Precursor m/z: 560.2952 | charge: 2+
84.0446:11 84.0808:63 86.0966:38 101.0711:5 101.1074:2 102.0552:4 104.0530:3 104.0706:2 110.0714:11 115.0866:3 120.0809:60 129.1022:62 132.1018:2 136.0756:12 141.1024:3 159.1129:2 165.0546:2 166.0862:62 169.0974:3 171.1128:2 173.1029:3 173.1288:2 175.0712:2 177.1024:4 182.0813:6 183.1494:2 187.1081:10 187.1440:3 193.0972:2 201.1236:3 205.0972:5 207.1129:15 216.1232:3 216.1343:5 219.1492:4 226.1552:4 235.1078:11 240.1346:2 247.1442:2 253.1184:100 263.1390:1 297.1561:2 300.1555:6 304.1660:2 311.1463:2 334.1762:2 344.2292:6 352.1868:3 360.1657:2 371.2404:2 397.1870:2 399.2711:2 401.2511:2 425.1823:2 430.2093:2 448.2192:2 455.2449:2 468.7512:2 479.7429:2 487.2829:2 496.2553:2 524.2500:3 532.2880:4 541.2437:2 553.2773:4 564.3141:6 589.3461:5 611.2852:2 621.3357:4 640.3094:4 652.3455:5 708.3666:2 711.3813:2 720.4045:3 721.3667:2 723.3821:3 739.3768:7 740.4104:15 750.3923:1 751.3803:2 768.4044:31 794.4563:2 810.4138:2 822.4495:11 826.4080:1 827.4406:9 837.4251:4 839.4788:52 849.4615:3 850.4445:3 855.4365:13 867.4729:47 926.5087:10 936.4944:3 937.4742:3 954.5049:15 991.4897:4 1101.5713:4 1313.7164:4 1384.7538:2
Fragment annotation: 84.08 K-NH3 immonium | 101.11 a1 | 120.08 F immonium | 136.08 Y immonium | 159.11 internal-VS-CO | 166.09 y1 | 169.10 internal-VS-H2O | 177.10 internal-GF-CO | 187.11 internal-VS | 205.10 internal-GF | 216.13 b2 | 219.15 internal-FV-CO | 235.11 y2-H2O | 247.14 internal-FV | 253.12 y2 | 304.17 internal-GFV | 334.18 y3-H2O | 344.23 b3 | 352.19 y3 | 401.25 b4 | 425.18 internal-GYGF | 468.75 b9-H2O²⁺ | 564.31 b5 | 621.34 b6 | 740.41 a7 | 750.39 b7-H2O | 751.38 b7-NH3 | 768.40 b7 | 839.48 a8 | 849.46 b8-H2O | 850.44 b8-NH3 | 867.47 b8 | 926.51 a9 | 936.49 b9-H2O | 937.47 b9-NH3 | 954.50 b9 | 991.49 y9
Assignment: KSKGYGFVSF (secure, 99%)
Formula: C54H78N12O14
Calculated mass: 1118.5760 Da
Explained intensity: 63%
Bonds covered: 9 of 9
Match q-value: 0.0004
Residues whose order the peaks leave open: none

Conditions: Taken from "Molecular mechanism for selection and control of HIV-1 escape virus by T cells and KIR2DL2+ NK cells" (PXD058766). Organisms in this study: Homo sapiens and Human immunodeficiency virus 1. Sample conditions: strain: CD4.221-C*12:02; material: B lymphoblastoid cells; treatment: HIV-1 NL4-3 PolV472A infection; genotype: virus Pol V472A mutant; time: 3 days post infection; extract: HLA class I peptides (W6/32 immunoprecipitation); fraction: even fraction pool. Digestion: none; peptides measured without protease treatment. What were the spectra measured on? Q Exactive HF.